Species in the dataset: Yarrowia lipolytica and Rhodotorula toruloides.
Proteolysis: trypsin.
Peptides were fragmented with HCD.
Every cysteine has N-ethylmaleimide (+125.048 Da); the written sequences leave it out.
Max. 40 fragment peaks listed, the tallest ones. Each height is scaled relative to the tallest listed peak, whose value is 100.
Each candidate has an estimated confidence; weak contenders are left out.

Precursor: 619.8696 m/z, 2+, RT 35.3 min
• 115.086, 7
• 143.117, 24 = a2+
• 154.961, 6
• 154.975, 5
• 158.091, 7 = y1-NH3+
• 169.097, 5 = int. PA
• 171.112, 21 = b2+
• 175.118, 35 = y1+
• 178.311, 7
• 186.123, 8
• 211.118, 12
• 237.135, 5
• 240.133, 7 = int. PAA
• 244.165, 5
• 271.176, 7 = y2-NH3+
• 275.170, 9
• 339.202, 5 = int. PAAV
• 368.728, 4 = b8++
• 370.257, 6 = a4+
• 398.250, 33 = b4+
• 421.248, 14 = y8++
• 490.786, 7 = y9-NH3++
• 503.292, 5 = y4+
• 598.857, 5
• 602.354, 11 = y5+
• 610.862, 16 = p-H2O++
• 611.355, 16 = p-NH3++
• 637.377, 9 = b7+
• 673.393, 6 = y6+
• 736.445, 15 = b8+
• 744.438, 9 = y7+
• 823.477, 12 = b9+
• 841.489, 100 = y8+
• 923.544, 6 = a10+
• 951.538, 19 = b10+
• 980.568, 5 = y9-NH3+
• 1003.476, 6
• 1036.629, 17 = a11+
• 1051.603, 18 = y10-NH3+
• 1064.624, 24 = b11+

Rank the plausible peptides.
{"AVARPAAVSQLR": "very high, 99%"}

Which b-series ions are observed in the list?
b2, b4, b7, b8, b9, b10 and b11.

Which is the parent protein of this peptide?
BY PROTMAP: gi|472582732|gb|EMS20403.1| protein of heat shock protein Hsp70 family [Rhodosporidium toruloides NP11] gi|647401986|emb|CDR48293.1| RHTO0S17e00562g1_1 [Rhodosporidium toruloides] (FGENESH: predicted gene_13.127, A0A0K3CT81, Rhodotorula toruloides), residues 758 to 769 (shared; other genes: 2).

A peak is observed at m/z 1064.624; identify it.
The ion at m/z 1064.624 is b11+, corresponding to the first 11 residues (AVARPAAVSQL), charge 1+.

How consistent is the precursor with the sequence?
The error is -0.7 ppm, given a calculated m/z of 619.8700.